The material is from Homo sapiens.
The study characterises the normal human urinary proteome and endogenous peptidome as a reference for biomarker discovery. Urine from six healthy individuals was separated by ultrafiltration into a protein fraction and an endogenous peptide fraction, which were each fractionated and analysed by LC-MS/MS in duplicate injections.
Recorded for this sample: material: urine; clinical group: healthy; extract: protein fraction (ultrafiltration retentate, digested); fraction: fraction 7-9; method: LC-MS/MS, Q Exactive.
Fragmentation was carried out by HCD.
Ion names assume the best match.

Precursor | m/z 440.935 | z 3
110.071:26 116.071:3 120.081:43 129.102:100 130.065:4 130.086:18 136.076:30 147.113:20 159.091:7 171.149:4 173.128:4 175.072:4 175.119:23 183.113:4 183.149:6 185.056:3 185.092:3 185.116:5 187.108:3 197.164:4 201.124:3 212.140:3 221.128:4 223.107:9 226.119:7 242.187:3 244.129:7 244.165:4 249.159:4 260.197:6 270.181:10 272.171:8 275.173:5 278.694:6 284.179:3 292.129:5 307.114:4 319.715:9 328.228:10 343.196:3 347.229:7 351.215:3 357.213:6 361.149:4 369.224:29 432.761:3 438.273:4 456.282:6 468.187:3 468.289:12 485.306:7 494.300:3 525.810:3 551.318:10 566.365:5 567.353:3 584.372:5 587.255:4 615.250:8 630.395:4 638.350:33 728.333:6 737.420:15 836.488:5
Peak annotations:
147.113 → y1 +K
260.197 → y2 +L
347.229 → y3 +S
494.300 → y4 +F
551.318 → y5 +G
638.350 → y6 +S
737.420 → y7 +V
836.488 → y8 +V
242.187 → b2 +KL
357.213 → b3 +D
485.306 → b4 +K
584.372 → b5 +V
129.102 → y1-H2O
130.086 → y1-NH3
566.365 → b5-H2O
567.353 → b5-NH3
284.179 → b5-NH3 2+
226.119 → internal VSG-H2O
244.129 → internal VSG
292.129 → internal SGF
343.196 → internal DKV
456.282 → internal LDKV
120.081 → immonium F
Assignment: KLDKVVSGFSLK (0.99)
Mods: none | Calculated monoisotopic mass: 1319.7813 Da | Intensity explained: 52% | Source protein: Coagulation factor XI (F11, P03951) | Order not shown by the fragments: K1-L2